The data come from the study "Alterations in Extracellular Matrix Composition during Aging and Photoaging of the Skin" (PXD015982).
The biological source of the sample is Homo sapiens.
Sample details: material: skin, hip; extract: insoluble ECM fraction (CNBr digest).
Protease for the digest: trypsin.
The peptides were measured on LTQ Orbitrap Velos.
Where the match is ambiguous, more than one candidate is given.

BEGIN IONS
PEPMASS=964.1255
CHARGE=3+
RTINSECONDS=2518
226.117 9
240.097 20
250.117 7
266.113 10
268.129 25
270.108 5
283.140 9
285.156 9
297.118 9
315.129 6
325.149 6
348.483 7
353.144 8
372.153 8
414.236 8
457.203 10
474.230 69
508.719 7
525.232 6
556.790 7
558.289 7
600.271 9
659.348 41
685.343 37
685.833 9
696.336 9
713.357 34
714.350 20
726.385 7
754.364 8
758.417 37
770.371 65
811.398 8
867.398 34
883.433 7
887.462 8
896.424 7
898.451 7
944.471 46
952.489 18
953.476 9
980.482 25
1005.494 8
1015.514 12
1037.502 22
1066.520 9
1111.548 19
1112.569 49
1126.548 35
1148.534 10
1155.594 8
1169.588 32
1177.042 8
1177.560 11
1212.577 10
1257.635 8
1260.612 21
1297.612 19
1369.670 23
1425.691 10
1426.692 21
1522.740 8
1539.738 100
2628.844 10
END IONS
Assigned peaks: 474.23 is y4; 659.35 is y6 +GK; 758.42 is y7 +V; 887.46 is y8 +E; 944.47 is y9 +G; 1015.51 is y10 +A; 1112.57 is y11 +P; 556.79 is y11++; 1169.59 is y12 +G; 1369.67 is y14 +P(ox)S; 685.34 is y14++; 1426.69 is y15 +G; 1539.74 is y16 +P(ox); 770.37 is y16++; 1126.55 is y23++; 315.13 is b3 +GEQ; 372.15 is b4 +G; 457.20 is y4-NH3; 297.12 is b3-H2O; 226.12 is internal GPA; 268.13 is internal GPP(ox); 283.14 is internal QGP; 325.15 is internal GPP(ox)G; 414.24 is internal EVGK; 525.23 is internal P(ox)GP(ox)SGP
Peptide matches:
1) GEQGPP(ox)GPP(ox)GFQGLP(ox)GP(ox)SGPAGEVGKP(ox)GER 35%
Observed mass: 2889.355 Da